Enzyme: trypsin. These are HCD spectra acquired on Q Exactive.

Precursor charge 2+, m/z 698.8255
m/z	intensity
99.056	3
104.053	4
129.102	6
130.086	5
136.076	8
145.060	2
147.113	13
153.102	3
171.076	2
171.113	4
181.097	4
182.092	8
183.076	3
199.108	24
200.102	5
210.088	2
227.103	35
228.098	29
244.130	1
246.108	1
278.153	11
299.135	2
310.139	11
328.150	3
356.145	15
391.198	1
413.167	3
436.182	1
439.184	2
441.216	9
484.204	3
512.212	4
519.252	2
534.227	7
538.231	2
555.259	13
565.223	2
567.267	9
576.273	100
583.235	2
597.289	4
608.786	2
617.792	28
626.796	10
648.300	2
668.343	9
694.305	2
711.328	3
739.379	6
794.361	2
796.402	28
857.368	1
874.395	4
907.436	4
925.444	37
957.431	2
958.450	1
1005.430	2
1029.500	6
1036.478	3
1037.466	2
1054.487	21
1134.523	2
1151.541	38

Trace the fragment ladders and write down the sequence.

Taking the precursor at m/z 698.8255 with its charge of 2+, we get a neutral mass of 1395.636 Da.

y ladder (C-terminus first), start = water + proton (19.018):
y1 147.113: +128.095 = K
y2 278.153: +131.040 = M
y3 441.216: +163.063 = Y
y4 555.259: +114.043 = N
y5 668.343: +113.084 = L/I
y6 739.379: +71.036 = A
y7 796.402: +57.023 = G
y8 925.444: +129.042 = E
y9 1054.487: +129.043 = E
y10 1151.541: +97.054 = P
Step from the final y ion to the whole peptide (MH+): 245.10 = a gap that could be M + N

From the N-terminus, the b series, with one proton (1.007) as its origin:
b2 145.060: +144.053 = a gap that could be G + S
b3 246.108: +101.048 = T

What the steps support is (144.053 Da)TPEEGALNYMK; they leave the rest open. L stands for leucine or isoleucine, which have the same mass.

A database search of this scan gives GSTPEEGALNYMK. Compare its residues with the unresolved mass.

GS weighs 144.053, for the gap of 144.053.
Calculated mass 1395.634 Da; observed 1395.636 Da.

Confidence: very strong
Peak labels: y(10)²⁺ = 576.273 | y(10) = 1151.541 | y(8) = 925.444 | int(PE) = 227.103 | b(3)-H2O = 228.098 | y(11)-H2O²⁺ = 617.792 | y(7) = 796.402 | int(TP) = 199.108 | y(9) = 1054.487 | int(PEE) = 356.145 | y(4) = 555.259 | y(1) = 147.113 | y(2) = 278.153 | int(TPE-H2O) = 310.139 | y(11)²⁺ = 626.796 | y(5) = 668.343 | y(10)-H2O²⁺ = 567.267 | y(3) = 441.216 | imm Y = 136.076 | y(1)-H2O = 129.102 | y(6) = 739.379 | y(1)-NH3 = 130.086 | int(TP-H2O) = 181.097 | y(8)-H2O = 907.436 | int(TP-CO) = 171.113 | int(PEEGAL) = 597.289 | imm M = 104.053 | y(9)-H2O = 1036.478 | int(PEEGA) = 484.204 | int(TPE) = 328.150 | int(PEEG) = 413.167 | b(2) = 145.060 | y(9)-NH3 = 1037.466 | y(4)-NH3 = 538.231 | b(6)-H2O = 583.235 | int(LNY) = 391.198 | b(3) = 246.108